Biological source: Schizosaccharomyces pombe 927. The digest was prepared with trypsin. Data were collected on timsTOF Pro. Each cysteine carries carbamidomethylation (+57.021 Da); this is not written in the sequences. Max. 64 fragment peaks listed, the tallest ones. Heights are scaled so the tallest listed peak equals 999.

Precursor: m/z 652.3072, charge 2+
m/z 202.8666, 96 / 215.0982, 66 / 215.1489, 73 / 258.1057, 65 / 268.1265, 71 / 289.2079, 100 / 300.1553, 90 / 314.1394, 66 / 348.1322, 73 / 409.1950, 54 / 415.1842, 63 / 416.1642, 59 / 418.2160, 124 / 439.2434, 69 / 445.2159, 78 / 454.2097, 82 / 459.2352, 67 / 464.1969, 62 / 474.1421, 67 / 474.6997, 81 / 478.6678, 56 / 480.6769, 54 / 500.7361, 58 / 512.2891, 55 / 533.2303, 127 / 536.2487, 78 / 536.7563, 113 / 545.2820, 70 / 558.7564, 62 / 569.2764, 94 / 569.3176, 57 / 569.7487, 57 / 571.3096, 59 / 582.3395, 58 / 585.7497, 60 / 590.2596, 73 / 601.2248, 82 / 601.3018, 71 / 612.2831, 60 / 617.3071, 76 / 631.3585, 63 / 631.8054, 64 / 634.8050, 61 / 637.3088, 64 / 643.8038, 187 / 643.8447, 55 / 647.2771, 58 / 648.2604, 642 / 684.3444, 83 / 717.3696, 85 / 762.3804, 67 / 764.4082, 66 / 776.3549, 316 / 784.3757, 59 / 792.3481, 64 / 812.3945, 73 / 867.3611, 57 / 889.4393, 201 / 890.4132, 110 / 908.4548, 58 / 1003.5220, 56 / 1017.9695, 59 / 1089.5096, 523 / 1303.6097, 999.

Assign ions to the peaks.
533.2303 y4, 648.2604 y5, 776.3549 y6, 889.4393 y7, 445.2159 y7++, 1089.5096 y9, 415.1842 b4, 500.7361 b9++, 536.2487 y9-H2O++, 536.7563 y9-NH3++, 268.1265 b3-H2O, 643.8038 prec-NH3++, 1303.6097 prec, 300.1553 internal-VAE

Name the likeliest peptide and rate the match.
1. DVAELKDDNER | 99%

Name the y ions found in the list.
y4, y5, y6, y7 and y9.

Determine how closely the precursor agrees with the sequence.
Since the calculated m/z is 652.3099, the error works out to -4.1 ppm.

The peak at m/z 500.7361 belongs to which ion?
m/z 500.7361 is identified as b9++, representing the first 9 residues (DVAELKDDN), charge 2+.